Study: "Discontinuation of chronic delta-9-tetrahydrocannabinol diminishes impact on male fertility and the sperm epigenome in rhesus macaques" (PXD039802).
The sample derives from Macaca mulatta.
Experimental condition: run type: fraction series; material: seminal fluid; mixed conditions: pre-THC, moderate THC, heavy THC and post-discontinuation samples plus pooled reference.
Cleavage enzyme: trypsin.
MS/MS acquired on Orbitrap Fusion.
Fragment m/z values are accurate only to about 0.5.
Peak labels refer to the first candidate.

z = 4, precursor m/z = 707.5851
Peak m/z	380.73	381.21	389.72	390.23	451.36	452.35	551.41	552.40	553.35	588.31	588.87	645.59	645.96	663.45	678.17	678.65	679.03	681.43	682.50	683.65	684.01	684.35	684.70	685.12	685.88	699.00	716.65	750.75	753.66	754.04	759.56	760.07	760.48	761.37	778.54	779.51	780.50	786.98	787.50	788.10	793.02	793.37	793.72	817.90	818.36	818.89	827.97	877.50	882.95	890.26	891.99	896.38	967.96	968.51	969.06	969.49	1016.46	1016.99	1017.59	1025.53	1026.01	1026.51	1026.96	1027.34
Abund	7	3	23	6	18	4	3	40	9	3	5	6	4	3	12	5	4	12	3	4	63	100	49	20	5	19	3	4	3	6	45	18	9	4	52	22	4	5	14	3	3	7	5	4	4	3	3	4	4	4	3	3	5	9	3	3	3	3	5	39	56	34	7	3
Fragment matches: 389.72: y(4)^2+ or b(3)^2+, 451.36: y(1), 452.35: y(1) M+1, 552.40: y(2), 553.35: y(2) M+1, 663.45: y(3)-18, 681.43: y(3), 682.50: y(3) M+1, 684.01: y(14)^3+ or b(13)^3+, 759.56: b(15)^3+, 778.54: y(4), 779.51: y(4) M+1, 817.90: b(9)^2+, 877.50: b(4), 1025.53: y(14)^2+ or b(13)^2+
Likeliest peptide: (+304.21)-YFYVC(+57.02)HYC(+57.02)HEGNDPETK(+304.21)
Confidence: 0.99
Not ruled out: -
Modifications: a TMTpro tag on the N-terminus, carbamidomethylation on C5, carbamidomethylation on C8 and a TMTpro tag on K17
Chemical formula: C114[13C]14H181N27[15N]4O37S2
Theoretical neutral mass: 2826.3027 Da
Explained intensity: 41%
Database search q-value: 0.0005
Protein: Cysteine-rich secretory protein 1 (CRISP1, Q9XSD3)
Residues: 169-185
Species: Macaca mulatta
Order not shown by the fragments: Y1-V4, C5-H9, E10-D13